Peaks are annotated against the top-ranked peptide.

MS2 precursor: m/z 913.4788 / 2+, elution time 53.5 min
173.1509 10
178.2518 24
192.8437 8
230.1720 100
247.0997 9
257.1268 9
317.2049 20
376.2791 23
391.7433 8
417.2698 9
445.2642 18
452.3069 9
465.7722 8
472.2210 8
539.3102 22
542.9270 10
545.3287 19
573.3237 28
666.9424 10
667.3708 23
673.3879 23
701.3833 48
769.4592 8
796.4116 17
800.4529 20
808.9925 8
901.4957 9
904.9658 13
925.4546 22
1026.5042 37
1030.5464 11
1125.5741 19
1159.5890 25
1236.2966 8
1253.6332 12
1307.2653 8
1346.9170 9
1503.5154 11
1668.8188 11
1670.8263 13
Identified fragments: 230.1720 cleaved tag; 701.3833 b4; 1026.5042 y6; 573.3237 b3; 1159.5890 b8; 673.3879 a4; 376.2791 y1; 667.3708 y3; 539.3102 y2; 925.4546 y5; 800.4529 b5; 317.2049 b1; 545.3287 a3; 1125.5741 y7; 445.2642 b2; 796.4116 y4; 904.9658 precursor-17^2+; 1253.6332 y8; 1030.5464 b7; 901.4957 b6; 417.2698 a2; 257.1268 int. QQ
Possible peptides:
1. (tmt)-SQQQVTEEQM(diox)K(tmt), 90%
Elemental formula: C69[13C]8H130N18[15N]2O28S; Theoretical neutral mass: 1824.9293 Da; Intensity explained: 74%; Cleavages seen: 10 of 10; Protein: Band 7 protein (Dhaf_3314, B8G2I2); Protein's organism: Desulfitobacterium hafniense

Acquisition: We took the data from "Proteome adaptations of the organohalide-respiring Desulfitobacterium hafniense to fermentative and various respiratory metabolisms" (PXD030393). The sample was obtained from Desulfitobacterium hafniense DCB-2. Conditions of this sample: strain: DCB-2; material: cells; extract: OFF-Gel peptide fraction; fraction: 02. Proteins were proteolysed with trypsin. Which instrument and fragmentation? Orbitrap Fusion Lumos and HCD.